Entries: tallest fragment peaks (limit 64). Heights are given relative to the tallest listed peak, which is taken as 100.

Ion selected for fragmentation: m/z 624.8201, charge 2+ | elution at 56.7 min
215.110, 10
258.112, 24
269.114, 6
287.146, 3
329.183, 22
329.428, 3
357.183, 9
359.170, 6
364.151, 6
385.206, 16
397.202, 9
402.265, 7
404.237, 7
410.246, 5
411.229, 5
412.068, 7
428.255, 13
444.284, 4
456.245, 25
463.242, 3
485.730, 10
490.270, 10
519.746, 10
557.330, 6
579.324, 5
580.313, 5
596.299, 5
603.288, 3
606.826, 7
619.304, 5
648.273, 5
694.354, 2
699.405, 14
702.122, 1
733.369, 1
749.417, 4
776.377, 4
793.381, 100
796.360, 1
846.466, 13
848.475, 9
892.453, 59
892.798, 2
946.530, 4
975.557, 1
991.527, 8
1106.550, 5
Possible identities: {"AADVVPTFDWK": 0.90}
Mods: none; Elemental formula: C59H85N13O17; Calculated monoisotopic mass: 1247.6186 Da; Bonds covered: 4 of 10; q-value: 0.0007; Source protein: NADH:ubiquinone oxidoreductase 13 kD-like subunit (CHLRE_03g178250v5, Q6UP30); Residues: 26-36; Taxon: Chlamydomonas reinhardtii; Measured neutral mass: 1247.626 Da
Assignments:
215.110, 10 "unknown"
258.112, 24 "b3"
269.114, 6 "unknown"
287.146, 3 "unknown"
329.183, 22 "a4"
329.428, 3 "unknown"
357.183, 9 "b4"
359.170, 6 "unknown"
364.151, 6 "internal TFD"
385.206, 16 "internal ADVV"
397.202, 9 "y6(2+)"
402.265, 7 "unknown"
404.237, 7 "unknown"
410.246, 5 "unknown"
411.229, 5 "unknown"
412.068, 7 "unknown"
428.255, 13 "unknown"
444.284, 4 "unknown"
456.245, 25 "b5"
463.242, 3 "unknown"
485.730, 10 "unknown"
490.270, 10 "unknown"
519.746, 10 "unknown"
557.330, 6 "unknown"
579.324, 5 "unknown"
580.313, 5 "unknown"
596.299, 5 "unknown"
603.288, 3 "unknown"
606.826, 7 "unknown"
619.304, 5 "unknown"
648.273, 5 "unknown"
694.354, 2 "unknown"
699.405, 14 "unknown"
702.122, 1 "unknown"
733.369, 1 "unknown"
749.417, 4 "unknown"
776.377, 4 "unknown"
793.381, 100 "y6"
796.360, 1 "unknown"
846.466, 13 "unknown"
848.475, 9 "unknown"
892.453, 59 "y7"
892.798, 2 "unknown"
946.530, 4 "unknown"
975.557, 1 "unknown"
991.527, 8 "y8"
1106.550, 5 "y9"

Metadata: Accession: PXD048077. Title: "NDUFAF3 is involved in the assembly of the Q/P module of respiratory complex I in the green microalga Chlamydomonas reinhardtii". organism=Chlamydomonas reinhardtii. Sample details: material: purified mitochondria; extract: immunoprecipitation eluate. Proteolytic enzyme: trypsin. Acquisition was done on Q Exactive.